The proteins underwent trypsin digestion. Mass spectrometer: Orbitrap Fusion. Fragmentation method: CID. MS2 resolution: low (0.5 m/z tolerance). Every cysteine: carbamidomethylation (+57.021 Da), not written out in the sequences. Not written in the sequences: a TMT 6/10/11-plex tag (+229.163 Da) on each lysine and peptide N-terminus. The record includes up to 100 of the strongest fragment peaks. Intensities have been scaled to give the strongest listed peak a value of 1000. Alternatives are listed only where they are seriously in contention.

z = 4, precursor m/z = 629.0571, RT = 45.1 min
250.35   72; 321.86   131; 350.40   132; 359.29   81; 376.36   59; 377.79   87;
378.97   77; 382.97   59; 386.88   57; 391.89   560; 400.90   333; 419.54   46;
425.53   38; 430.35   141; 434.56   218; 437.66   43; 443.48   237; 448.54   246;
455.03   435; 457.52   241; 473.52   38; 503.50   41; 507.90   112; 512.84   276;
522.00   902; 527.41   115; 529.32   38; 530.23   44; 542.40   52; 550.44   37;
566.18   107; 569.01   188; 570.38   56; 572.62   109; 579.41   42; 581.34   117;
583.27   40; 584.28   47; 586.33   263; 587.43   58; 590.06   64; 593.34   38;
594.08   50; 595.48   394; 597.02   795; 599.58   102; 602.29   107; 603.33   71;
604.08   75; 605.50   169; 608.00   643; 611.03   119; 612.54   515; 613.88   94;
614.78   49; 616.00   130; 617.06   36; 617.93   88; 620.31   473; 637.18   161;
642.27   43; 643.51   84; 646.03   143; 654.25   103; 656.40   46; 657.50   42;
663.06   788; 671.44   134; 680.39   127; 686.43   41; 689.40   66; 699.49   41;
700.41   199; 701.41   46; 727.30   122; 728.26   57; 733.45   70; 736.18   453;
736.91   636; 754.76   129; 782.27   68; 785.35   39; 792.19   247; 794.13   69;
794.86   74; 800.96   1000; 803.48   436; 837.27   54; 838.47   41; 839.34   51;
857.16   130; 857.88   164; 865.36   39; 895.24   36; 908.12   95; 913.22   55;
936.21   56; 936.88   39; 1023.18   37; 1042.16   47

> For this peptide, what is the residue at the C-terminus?
Arginine, i.e. R.

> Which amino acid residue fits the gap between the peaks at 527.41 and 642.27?
The step is 114.86; aspartate (D) has residue mass 115.03 and matches it.

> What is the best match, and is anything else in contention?
CHDGTIEFTSIDAHNGVAPSR (confidence 99%)

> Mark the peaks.
359.29 y3+, 430.35 y4+, 529.32 y5+, 586.33 y6+, 700.41 y7+, 455.03 y9++, 569.01 y11++, 612.54 y12++, 663.06 y13++, 736.18 y14++, 800.96 y15++, 857.88 y16++, 527.41 b2+, 642.27 b3+, 321.86 b3++, 350.40 b4++, 400.90 b5++, 457.52 b6++, 522.00 b7++, 595.48 b8++, 646.03 b9++, 803.48 b12++, 643.51 b15+++, 680.39 b10-H2O++, 587.43 y6+ M+1, 701.41 y7+ M+1

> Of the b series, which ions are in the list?
b2, b3, b4, b5, b6, b7, b8, b9, b12 and b15.